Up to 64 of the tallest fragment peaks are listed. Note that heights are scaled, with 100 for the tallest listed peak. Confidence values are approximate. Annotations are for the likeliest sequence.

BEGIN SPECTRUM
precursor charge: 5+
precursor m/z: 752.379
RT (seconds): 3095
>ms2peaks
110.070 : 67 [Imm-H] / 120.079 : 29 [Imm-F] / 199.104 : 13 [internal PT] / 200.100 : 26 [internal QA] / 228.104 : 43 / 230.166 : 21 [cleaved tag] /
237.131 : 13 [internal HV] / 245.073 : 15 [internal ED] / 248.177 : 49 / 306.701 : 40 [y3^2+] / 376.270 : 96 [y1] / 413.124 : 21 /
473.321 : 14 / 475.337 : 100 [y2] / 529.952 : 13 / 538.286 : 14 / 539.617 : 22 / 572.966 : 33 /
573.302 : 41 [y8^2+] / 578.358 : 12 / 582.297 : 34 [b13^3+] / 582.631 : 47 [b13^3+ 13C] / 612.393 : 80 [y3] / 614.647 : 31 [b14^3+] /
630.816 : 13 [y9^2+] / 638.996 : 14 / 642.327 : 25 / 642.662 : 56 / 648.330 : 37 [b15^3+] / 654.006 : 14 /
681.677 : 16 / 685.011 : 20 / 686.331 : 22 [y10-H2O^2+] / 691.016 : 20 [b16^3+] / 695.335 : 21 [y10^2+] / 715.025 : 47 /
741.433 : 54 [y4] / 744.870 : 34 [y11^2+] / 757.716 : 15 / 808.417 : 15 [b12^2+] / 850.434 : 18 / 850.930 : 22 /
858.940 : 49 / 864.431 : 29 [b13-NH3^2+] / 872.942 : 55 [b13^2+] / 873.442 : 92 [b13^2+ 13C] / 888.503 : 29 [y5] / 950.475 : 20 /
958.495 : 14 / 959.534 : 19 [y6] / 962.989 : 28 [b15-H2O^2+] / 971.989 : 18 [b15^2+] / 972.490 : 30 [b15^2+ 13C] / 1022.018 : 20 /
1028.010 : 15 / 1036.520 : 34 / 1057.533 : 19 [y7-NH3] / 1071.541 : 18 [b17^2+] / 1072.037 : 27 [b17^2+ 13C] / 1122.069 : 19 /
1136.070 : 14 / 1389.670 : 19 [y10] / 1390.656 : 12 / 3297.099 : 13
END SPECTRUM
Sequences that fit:
1) (+229.16)-LRTVGTDRETEQEPTQAQVEDADAFEHVK(+229.16), probability 0.99
PTMs: a TMT 6/10/11-plex tag on the N-terminus and a TMT 6/10/11-plex tag on K29
Calculated monoisotopic mass: 3756.8961 Da

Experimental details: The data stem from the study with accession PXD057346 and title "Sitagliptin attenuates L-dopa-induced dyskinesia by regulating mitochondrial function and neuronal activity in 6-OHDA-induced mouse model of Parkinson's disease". The sample comes from Mus musculus. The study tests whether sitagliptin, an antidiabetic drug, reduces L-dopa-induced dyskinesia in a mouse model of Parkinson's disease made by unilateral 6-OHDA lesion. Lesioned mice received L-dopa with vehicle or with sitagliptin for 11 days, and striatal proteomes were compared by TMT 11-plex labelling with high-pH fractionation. The peptides come from proteins digested with trypsin. The instrument in this experiment was Orbitrap Exploris 240; ions were fragmented by HCD.